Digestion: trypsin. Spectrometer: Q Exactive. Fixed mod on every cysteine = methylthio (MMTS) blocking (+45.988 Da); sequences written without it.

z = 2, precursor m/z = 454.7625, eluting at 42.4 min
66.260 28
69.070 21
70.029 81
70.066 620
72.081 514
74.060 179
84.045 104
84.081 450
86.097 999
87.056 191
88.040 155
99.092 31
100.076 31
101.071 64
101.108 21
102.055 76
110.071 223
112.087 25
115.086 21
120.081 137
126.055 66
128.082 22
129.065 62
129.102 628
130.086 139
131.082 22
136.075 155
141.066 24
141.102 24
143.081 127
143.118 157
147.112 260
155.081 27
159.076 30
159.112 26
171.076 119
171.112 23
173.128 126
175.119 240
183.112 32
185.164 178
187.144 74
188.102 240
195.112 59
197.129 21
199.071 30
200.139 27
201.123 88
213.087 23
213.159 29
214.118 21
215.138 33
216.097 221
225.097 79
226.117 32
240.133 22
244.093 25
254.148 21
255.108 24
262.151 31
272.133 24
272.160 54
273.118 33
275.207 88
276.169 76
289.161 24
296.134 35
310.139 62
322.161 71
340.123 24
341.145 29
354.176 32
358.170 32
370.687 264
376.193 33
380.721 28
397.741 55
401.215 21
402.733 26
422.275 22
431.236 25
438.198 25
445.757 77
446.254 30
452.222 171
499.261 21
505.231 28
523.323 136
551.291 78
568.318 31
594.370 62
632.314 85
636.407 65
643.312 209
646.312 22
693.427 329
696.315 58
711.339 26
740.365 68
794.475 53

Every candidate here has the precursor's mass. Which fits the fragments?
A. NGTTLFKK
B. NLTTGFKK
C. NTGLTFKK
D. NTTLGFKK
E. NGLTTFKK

Choice C, NTGLTFKK.

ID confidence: confident, 99%
Annotated peaks: y1 147.112, y2 275.207, y3 422.275, y4 523.323, y5 636.407, y6 693.427, y7 794.475, y7 2+ 397.741, b2 216.097, b3 273.118, y1-H2O 129.102, y1-NH3 130.086, b2-NH3 199.071, b3-H2O 255.108, a1 87.056, a2 188.102, precursor-H2O 2+ 445.757, precursor-NH3 2+ 446.254, int(TGL-H2O) 254.148, int(TGL) 272.160, imm T 74.060, imm K-NH3 84.081, imm L/I 86.097, imm K 101.108, imm F 120.081